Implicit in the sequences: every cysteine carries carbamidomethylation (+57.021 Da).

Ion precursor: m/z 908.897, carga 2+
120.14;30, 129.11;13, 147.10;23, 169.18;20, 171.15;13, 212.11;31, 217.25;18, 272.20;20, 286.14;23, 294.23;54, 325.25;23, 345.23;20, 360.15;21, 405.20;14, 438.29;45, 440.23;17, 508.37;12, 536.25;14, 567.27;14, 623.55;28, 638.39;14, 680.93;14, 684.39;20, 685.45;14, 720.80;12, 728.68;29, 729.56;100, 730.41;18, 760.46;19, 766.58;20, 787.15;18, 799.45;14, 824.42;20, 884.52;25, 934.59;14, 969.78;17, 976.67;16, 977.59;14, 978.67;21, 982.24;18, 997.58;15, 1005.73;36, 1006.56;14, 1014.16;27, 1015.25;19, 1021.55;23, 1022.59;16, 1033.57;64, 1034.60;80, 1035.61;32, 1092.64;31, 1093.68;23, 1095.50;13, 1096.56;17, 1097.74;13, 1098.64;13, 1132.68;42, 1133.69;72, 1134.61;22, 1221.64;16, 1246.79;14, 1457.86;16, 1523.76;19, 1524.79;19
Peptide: VADFYEAHCTDVDFK - 99%
PTMs: only the fixed ones; Theoretical neutral mass: 1815.7774 Da; Share of listed intensity explained: 25%; Bond coverage: 10 of 14; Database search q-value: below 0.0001; Species: Toxoplasma gondii; Residues whose order the peaks leave open: V1-A2, F4-Y5, C9-T10, V12-D13
Interpreted peaks: 120.14 (immonium F), 129.11 (y1-H2O), 147.10 (y1), 171.15 (b2), 286.14 (b3), 294.23 (y2), 405.20 (a4), 508.37 (y4), 623.55 (y5), 766.58 (y12^2), 884.52 (y7), 1021.55 (y8), 1022.59 (y8+i), 1092.64 (y9), 1221.64 (y10), 1523.76 (b13), 1524.79 (b13+i)

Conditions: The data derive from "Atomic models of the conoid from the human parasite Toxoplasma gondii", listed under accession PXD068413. The sample originates from Toxoplasma gondii. Digestion was done with trypsin. Note that the instrument was Orbitrap Eclipse. The fragment scans are low resolution (about ±0.5 m/z).